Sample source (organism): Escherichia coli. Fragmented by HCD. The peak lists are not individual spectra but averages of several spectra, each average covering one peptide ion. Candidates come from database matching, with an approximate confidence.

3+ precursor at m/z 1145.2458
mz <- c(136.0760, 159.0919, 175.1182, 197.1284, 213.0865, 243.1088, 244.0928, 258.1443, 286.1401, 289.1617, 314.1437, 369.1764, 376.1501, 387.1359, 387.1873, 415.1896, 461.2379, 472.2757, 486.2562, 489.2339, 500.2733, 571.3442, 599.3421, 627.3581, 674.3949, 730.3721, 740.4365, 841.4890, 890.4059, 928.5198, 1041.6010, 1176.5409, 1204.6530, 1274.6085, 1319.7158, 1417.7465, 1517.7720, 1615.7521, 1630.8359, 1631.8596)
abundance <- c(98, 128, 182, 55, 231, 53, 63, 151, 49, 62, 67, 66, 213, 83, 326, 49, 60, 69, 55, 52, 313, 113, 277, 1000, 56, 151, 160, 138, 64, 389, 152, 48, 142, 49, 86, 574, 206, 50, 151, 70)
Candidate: SGIEIVMC[+57.0215]GLDVTN[+0.9840]Q[+0.9840]AILTPDYLSTLPQLNR
ID confidence: 0.99
PTMs: carbamidomethylation on C8, deamidation on N14 and deamidation on Q15
Molecular formula: C149H245N37O51S2
Calculated monoisotopic mass: 3432.7157 Da
Share of listed intensity explained: 75%
Bonds covered: 17 of 30
Species: Escherichia coli
Order taken from the database: S1-I3, G9-V12, T13-L18, T19-P20, P27-L29
Assigned peaks: 136.0760 [Y immonium] | 175.1182 [y1] | 213.0865 [internal PD] | 258.1443 [b3] | 286.1401 [internal GLD] | 289.1617 [y2] | 369.1764 [b4-H2O] | 376.1501 [internal PDY] | 387.1873 [b4] | 472.2757 [a5] | 489.2339 [internal PDYL] | 500.2733 [b5] | 571.3442 [a6] | 599.3421 [b6] | 627.3581 [y5] | 730.3721 [b7] | 740.4365 [y6] | 841.4890 [y7] | 890.4059 [b8] | 928.5198 [y8] | 1041.6010 [y9] | 1204.6530 [y10] | 1274.6085 [b12] | 1319.7158 [y11] | 1517.7720 [y13]